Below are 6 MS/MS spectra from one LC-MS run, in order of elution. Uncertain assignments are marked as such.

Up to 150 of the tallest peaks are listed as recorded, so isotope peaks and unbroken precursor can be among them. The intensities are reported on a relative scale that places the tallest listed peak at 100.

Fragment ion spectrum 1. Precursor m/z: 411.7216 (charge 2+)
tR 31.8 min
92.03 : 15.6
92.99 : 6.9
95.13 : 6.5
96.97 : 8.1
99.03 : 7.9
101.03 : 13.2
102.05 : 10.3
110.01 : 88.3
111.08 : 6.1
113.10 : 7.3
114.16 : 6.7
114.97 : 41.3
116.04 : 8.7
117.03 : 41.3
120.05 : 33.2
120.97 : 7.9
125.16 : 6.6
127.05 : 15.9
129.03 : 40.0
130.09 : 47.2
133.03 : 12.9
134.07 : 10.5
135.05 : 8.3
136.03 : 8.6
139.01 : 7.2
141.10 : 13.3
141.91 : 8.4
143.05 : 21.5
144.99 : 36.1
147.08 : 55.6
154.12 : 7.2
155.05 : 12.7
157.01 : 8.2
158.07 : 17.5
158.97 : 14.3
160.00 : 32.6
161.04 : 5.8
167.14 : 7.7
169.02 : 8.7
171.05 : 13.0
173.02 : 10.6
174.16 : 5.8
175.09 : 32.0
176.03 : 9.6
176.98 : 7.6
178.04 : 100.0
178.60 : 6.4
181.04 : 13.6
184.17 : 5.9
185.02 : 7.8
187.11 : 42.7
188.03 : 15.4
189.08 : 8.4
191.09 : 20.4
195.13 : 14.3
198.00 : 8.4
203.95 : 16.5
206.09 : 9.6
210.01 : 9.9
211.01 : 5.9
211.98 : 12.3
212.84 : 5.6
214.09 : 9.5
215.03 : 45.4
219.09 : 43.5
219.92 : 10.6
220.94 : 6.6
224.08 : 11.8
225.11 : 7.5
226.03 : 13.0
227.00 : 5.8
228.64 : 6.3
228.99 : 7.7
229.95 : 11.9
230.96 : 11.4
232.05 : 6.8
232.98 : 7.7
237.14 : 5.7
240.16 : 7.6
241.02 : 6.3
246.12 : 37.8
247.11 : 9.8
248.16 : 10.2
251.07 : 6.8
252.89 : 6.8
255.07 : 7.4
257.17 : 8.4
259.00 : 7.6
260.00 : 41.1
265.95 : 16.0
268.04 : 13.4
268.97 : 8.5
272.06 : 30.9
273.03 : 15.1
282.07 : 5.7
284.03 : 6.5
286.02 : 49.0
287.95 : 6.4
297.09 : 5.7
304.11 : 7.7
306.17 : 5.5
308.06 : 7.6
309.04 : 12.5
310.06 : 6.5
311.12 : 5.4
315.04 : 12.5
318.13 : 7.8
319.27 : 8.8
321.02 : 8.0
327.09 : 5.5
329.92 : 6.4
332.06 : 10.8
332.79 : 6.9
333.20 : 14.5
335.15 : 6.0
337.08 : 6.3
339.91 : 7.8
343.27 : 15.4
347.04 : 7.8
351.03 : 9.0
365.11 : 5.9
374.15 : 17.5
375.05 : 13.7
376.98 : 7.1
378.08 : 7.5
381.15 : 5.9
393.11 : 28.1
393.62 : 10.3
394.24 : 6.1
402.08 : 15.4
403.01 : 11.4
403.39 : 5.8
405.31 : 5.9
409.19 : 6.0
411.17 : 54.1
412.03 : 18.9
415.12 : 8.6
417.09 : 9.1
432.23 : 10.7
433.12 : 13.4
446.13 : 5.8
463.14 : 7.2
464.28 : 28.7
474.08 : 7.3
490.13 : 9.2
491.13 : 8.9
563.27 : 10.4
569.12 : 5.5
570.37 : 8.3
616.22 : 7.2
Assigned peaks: a2 (117.03), imm(F) (120.05), b2-H2O (127.05), y1-H2O (129.03), b2 (144.99), y1 (147.08), y2 (246.12), b3 (260.00), y3 (393.11), y4 (464.28), y5 (563.27)
Candidates:
* SGDVAFVK | secure
Elemental formula: C37H59N9O12
Calculated monoisotopic mass: 821.4283 Da
Precursor error: +0.4 ppm

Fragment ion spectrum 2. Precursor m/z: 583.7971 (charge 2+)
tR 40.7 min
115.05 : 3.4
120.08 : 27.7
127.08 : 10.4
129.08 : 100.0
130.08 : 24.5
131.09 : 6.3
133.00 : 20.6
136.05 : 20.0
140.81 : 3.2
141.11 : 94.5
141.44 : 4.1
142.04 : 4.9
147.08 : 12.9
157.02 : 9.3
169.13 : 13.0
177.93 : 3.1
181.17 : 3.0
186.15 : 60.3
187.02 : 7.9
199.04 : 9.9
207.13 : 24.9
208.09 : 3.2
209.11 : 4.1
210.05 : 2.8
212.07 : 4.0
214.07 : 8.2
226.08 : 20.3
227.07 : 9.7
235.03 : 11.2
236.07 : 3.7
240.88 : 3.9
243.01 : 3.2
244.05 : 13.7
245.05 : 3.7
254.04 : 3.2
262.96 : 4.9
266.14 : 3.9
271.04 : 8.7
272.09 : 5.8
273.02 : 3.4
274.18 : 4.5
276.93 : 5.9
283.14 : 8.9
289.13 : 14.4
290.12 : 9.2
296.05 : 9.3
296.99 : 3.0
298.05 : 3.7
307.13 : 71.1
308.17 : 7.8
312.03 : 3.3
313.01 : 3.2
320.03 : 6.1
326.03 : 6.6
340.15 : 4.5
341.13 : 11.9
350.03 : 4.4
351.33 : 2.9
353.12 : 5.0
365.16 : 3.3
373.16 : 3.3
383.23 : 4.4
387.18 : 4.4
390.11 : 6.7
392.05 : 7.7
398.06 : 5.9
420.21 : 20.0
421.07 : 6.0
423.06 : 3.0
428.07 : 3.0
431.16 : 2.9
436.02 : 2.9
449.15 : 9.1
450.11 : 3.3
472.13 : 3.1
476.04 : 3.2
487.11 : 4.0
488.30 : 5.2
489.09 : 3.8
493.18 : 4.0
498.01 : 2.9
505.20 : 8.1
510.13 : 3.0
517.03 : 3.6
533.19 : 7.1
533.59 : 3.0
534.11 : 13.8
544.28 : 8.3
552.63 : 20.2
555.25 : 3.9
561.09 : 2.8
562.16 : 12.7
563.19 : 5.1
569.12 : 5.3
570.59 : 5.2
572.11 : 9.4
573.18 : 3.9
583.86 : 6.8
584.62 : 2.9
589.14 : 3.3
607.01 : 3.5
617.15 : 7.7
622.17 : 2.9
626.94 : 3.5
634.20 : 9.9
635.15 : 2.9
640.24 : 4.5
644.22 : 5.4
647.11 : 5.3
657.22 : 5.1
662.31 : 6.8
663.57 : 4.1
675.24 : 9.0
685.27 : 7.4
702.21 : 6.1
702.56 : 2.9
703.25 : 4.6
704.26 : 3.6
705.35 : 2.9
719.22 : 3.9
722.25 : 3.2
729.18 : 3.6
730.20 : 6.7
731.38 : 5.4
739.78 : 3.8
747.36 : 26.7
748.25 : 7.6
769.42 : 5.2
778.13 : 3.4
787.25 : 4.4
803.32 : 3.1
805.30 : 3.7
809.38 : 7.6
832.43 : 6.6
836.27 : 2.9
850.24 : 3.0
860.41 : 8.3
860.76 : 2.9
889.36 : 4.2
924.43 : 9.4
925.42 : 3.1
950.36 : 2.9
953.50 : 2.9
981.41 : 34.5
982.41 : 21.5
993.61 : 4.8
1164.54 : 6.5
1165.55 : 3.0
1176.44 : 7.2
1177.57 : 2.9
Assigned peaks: imm(F) (120.08), y1-H2O (129.08), y1 (147.08), b1 (186.15), b2-NH3 (226.08), y2-H2O (289.13), y2 (307.13), b3-H2O (340.15), b3-NH3 (341.13), y3 (420.21), y3+i (421.07), b4 (505.20), b5 (634.20), b5+i (635.15), y5 (662.31), b6 (747.36), b6+i (748.25), y6 (809.38), b7 (860.41), y7 (924.43), y7+i (925.42), y8 (981.41), y8+i (982.41)
Candidates:
* [Carbamidomethyl]-KGDFELLC[Carbamidomethyl]K | uncertain
* K[Carbamidomethyl]GDFELLC[Carbamidomethyl]K | outside chance
Localization is not certain.

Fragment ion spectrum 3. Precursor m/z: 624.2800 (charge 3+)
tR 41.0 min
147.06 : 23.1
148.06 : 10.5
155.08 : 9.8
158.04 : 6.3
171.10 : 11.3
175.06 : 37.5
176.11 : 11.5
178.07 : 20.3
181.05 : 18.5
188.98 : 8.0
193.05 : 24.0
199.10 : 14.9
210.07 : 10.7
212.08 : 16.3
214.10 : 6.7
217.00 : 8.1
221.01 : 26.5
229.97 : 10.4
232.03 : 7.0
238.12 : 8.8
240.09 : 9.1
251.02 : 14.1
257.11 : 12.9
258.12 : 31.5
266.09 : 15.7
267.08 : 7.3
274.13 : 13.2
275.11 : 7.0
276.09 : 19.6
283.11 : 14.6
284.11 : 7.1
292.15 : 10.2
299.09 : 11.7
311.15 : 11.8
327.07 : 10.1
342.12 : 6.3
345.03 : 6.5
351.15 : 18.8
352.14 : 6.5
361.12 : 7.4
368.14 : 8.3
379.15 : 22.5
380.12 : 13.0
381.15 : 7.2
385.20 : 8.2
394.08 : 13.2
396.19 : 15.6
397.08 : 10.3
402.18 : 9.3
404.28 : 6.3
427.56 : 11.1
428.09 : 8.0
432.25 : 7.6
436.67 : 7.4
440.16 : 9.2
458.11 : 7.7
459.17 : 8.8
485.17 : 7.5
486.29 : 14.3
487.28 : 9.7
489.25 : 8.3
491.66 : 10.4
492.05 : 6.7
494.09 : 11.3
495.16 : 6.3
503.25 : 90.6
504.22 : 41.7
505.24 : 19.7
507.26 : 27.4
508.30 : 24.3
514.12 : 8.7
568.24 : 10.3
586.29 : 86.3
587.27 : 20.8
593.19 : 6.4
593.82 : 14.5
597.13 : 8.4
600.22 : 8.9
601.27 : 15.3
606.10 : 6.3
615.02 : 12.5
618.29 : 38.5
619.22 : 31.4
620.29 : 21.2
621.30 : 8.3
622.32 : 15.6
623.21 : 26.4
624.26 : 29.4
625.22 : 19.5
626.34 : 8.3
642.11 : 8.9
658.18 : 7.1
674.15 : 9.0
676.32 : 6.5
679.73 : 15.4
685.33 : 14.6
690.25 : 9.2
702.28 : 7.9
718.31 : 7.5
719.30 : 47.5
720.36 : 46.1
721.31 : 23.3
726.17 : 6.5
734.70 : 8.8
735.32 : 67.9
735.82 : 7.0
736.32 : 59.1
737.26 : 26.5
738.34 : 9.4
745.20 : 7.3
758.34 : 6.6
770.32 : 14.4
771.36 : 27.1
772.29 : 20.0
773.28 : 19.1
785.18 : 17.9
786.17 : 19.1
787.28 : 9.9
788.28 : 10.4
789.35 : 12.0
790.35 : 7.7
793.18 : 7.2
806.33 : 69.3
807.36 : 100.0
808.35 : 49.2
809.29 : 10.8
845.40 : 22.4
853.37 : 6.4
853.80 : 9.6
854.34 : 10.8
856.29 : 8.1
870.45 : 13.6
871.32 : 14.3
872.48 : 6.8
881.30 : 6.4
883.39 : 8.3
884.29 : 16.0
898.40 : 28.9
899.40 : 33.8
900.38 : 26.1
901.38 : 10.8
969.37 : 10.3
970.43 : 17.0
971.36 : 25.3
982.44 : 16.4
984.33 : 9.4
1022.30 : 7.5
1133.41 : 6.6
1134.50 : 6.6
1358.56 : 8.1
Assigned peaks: y1 (147.06), b2 (221.01), y2 (276.09), y4 (432.25), y5 (489.25), y9^2 (491.66), y6 (586.29), y6+i (587.27), b10^2 (593.19), prec-H2O^3 (618.29), y13^2 (679.73), y7 (685.33), y8 (845.40), y9 (982.44), y13 (1358.56)
Candidates:
* YGYQGDGFHC[Carbamidomethyl]VPGGVEK with an M+1 precursor | secure
Elemental formula: C83H116N22O26S
Calculated monoisotopic mass: 1868.8152 Da

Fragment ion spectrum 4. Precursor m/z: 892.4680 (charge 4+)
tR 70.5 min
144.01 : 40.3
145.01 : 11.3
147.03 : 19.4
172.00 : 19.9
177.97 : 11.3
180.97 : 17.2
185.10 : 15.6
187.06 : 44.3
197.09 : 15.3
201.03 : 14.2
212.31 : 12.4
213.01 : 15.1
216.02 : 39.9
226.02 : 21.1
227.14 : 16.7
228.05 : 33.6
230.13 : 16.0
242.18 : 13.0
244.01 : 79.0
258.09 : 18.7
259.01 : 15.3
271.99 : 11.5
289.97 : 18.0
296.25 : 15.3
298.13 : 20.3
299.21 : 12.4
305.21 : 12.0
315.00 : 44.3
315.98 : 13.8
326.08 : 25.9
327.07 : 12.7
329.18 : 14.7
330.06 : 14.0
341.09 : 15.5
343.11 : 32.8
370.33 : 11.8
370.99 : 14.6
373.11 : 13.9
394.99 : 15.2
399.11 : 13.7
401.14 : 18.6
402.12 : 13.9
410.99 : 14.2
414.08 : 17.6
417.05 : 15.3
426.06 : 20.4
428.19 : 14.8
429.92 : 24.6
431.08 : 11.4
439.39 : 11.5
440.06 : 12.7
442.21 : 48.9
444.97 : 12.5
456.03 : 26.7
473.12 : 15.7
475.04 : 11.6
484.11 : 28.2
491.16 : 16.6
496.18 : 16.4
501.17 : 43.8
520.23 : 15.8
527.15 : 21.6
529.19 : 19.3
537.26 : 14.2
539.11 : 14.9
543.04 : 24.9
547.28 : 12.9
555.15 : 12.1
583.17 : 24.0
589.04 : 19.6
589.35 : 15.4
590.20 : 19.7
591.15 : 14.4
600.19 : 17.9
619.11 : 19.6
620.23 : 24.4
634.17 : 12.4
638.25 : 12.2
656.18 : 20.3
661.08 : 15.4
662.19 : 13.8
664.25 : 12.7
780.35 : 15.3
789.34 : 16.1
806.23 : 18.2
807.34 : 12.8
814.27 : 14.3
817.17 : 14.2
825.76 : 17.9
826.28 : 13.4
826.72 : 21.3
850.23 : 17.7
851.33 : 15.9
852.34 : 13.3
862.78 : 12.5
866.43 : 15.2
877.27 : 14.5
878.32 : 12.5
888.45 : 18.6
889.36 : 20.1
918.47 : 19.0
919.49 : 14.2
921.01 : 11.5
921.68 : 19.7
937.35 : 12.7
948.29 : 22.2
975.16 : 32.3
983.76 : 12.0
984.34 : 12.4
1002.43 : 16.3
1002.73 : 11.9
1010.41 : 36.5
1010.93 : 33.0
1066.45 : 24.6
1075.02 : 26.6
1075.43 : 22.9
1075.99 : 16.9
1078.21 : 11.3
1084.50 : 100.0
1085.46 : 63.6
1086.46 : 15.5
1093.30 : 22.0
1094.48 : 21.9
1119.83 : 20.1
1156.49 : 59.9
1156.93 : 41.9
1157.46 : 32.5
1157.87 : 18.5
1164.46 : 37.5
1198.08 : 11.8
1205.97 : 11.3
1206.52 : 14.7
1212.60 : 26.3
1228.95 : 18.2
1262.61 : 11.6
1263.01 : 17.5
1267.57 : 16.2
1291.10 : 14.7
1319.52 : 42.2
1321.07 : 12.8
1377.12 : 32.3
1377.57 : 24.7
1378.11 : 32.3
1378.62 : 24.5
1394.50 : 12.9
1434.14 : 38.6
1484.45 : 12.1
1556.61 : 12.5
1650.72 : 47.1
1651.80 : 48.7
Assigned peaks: y1 (147.03), a2 (216.02), b2-H2O (226.02), y2-H2O (230.13), b2 (244.01), y3 (305.21), b3 (315.00), y4 (442.21), a5 (473.12), b5-NH3 (484.11), b5 (501.17), b6-NH3 (583.17), y5 (589.35), b6 (600.19), y7 (789.34), b8 (814.27), y8 (888.45), y18^2 (975.16), y19^2 (1010.41), y20^2 (1075.02), y10 (1084.50), y10+i (1085.46), b12 (1156.49), y21^2 (1156.93), y11 (1212.60), y23^2 (1262.61), y24^2 or b25^2 (1291.10), y25^2 (1319.52), y26^2 (1377.12), y27^2 (1434.14), y28^2 (1484.45), y15 (1650.72), y15+i (1651.80)
Candidates:
* NEADAVTLDGGLVYEAGLKPNNLKPVVAEFHGTK | secure
Elemental formula: C159H252N42O51
Calculated monoisotopic mass: 3565.8417 Da
Precursor error: +0.3 ppm

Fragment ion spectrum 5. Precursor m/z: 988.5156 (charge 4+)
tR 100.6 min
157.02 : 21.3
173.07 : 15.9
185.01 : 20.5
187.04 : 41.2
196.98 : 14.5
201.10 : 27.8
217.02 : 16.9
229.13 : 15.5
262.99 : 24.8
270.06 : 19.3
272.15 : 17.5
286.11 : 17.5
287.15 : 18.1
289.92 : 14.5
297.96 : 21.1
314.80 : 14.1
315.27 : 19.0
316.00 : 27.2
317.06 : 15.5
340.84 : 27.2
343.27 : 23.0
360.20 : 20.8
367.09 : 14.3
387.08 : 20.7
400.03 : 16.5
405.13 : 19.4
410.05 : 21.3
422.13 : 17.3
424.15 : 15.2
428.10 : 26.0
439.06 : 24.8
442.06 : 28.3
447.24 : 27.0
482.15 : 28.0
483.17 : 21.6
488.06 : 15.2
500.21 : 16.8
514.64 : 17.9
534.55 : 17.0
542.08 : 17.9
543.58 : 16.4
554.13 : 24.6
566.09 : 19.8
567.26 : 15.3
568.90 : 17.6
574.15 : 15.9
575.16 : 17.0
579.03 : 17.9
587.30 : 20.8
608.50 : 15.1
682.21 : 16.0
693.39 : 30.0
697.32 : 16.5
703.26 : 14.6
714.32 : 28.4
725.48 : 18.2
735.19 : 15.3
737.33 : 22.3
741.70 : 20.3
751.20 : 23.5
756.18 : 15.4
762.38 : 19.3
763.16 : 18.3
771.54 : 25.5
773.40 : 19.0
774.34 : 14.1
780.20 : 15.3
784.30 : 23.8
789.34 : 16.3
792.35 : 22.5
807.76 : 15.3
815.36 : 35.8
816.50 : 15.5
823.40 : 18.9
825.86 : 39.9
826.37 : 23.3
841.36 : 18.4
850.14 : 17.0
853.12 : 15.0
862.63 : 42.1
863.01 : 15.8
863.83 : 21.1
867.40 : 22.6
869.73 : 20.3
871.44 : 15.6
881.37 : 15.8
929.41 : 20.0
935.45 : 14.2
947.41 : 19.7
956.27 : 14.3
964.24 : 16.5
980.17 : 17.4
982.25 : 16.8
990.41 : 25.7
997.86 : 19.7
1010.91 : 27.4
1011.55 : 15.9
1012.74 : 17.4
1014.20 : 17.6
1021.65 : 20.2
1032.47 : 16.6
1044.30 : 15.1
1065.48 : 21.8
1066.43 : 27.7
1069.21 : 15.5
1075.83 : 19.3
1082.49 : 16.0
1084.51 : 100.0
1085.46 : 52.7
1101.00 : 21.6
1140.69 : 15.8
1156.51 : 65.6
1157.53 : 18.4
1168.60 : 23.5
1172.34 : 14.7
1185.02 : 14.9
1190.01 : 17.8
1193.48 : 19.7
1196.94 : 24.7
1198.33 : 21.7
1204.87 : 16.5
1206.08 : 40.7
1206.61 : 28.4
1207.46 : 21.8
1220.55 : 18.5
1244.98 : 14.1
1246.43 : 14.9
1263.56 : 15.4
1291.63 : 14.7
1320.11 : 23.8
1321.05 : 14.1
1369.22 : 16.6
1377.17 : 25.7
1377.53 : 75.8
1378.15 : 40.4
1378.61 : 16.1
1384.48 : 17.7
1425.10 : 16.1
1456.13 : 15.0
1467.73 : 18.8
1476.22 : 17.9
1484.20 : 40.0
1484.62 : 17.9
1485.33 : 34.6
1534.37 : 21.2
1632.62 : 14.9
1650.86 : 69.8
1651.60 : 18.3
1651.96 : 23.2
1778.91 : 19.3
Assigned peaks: b2 (187.04), y2 (272.15), y3 (400.03), y14^2 (815.36), b10-H2O (929.41), b10 (947.41), y10 (1291.63)
Candidates:
* ADAVTLDGGFIYEAGLAPYKLRPVAAE[Carbamidomethyl]VYGTERQPR | outside chance
* ADAVTLDGGFIYEAGLAPYKLRPVAAEVYGTE[Carbamidomethyl]RQPR | outside chance
Localization is not certain.

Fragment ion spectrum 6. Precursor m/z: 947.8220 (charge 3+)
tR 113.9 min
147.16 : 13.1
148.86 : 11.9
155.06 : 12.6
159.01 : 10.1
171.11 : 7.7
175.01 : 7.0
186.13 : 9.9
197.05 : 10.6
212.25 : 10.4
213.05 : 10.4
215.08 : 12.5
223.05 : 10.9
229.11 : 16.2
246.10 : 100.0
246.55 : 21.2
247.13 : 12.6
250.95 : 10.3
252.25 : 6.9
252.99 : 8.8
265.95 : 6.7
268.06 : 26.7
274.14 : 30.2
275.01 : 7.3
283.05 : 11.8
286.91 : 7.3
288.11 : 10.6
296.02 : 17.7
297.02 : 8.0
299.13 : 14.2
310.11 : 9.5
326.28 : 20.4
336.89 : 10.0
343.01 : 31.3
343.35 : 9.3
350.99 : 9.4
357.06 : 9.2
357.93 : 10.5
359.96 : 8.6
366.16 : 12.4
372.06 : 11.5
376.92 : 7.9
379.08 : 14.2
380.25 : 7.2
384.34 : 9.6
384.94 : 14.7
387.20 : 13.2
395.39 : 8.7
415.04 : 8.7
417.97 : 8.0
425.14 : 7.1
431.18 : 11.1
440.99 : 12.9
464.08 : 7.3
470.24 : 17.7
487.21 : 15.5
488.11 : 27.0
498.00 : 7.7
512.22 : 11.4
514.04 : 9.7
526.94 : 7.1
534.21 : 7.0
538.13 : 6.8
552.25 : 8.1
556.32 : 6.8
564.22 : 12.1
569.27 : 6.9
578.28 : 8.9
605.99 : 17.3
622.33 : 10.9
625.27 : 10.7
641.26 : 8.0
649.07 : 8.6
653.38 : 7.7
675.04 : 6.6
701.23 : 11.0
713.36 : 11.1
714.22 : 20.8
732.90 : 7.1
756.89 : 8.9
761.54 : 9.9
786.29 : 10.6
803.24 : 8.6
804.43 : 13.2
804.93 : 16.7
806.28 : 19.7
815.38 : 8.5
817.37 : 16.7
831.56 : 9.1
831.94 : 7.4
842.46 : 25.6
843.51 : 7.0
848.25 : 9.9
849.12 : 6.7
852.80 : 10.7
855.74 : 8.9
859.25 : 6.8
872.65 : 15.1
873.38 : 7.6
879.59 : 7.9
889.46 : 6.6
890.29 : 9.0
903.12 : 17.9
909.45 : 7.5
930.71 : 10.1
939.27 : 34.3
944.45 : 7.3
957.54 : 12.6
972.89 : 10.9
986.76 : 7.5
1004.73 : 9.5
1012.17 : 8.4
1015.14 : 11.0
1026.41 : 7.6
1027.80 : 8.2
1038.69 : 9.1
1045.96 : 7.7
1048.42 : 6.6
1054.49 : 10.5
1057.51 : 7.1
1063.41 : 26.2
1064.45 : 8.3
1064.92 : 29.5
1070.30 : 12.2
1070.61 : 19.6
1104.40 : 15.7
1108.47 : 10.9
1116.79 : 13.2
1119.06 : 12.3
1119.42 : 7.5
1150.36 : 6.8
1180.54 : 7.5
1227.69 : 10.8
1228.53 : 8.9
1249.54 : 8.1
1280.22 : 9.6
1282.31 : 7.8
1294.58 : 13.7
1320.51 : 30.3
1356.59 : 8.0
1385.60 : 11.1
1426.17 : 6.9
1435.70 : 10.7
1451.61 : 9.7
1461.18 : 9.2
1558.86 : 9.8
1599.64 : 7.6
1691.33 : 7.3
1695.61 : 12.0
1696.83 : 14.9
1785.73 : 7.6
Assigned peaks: y2-NH3 (229.11), y2 (246.10), b2 (274.14), y3 (343.01), b3 (387.20), b4-H2O (470.24), b4 (488.11), y5-NH3 (512.22), b5-H2O (569.27), y6-NH3 (625.27), y7 (713.36), b13^2 (761.54), y8 (842.46), y8+i (843.51), y9 (957.54), y17^2 (986.76), y18^2 (1015.14), y19^2 (1063.41), y10 (1070.61), y12 (1320.51), y13 (1435.70)
Candidates:
* [Carbamyl]-MVLTVEPGIYFIDHLLDEALADPAR | probable
Elemental formula: C129H201N31O39S
Calculated monoisotopic mass: 2840.4419 Da
Precursor error: +0.8 ppm

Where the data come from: The proteins were cleaved with trypsin. Ion dissociation was performed by HCD. The fragment scans are low resolution (about ±0.5 m/z).